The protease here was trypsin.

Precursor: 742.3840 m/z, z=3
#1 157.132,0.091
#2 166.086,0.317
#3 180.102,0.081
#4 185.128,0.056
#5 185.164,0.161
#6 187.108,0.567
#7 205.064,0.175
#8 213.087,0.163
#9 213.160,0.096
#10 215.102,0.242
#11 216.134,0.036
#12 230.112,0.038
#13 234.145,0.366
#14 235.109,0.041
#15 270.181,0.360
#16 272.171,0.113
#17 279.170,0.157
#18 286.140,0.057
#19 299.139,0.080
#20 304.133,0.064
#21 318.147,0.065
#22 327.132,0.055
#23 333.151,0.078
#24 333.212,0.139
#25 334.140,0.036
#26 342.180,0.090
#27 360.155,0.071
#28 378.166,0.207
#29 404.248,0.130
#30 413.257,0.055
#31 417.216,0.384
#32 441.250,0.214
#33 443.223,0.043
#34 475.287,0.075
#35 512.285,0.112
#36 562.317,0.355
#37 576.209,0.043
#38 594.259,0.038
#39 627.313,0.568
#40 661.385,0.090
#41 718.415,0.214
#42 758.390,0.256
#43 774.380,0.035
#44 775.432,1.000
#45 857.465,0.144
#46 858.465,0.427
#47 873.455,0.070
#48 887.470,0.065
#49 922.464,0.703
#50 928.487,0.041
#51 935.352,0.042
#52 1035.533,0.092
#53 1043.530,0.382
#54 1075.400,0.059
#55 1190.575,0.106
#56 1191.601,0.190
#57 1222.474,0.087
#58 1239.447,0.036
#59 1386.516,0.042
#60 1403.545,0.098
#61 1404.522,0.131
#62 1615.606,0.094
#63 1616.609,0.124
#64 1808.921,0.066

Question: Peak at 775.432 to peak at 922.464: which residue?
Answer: That is a gap of 147.032, so it matches methionine (M) with oxidation (residue mass 147.035).

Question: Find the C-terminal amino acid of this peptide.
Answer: K, lysine.

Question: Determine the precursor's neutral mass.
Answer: From (m/z − 1.00728) × 3 we get 2224.130 Da.

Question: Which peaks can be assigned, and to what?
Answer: {"y2 +SK": 234.15, "y3 +V": 333.21, "y4 +A": 404.25, "y5 +A": 475.29, "y6 +S": 562.32, "y7 +V": 661.39, "y8 +G": 718.42, "y9 +G": 775.43, "y10 +M[Oxidation]": 922.46, "y11 +L": 1035.53, "y18": 1808.92, "b2 +VL": 213.16, "b3 +G": 270.18, "b4 +M[Oxidation]": 417.22, "b7 +PPF": 758.39, "b8 +V": 857.47, "b9 +A": 928.49, "b10 +D": 1043.53, "b11 +F": 1190.58, "y2-H2O": 216.13, "y10-CH4SO": 858.47, "a2": 185.16, "int VS": 187.11, "int GM[Oxidation]": 205.06, "int SAA": 230.11, "int VAD": 286.14, "int LGM[Oxidation]": 318.15, "int ADF": 334.14, "int PPF": 342.18, "int PPFV": 441.25, "int PPFVA": 512.29, "int PPFVAD": 627.31}

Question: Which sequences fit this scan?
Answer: VLGM[Oxidation]PPFVADFLM[Oxidation]GGVSAAVSK
ID confidence: 0.99

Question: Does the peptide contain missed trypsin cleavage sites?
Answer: No site was missed.

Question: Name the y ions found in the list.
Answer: y2, y3, y4, y5, y6, y7, y8, y9, y10, y11 and y18.

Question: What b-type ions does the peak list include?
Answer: b2, b3, b4, b7, b8, b9, b10 and b11.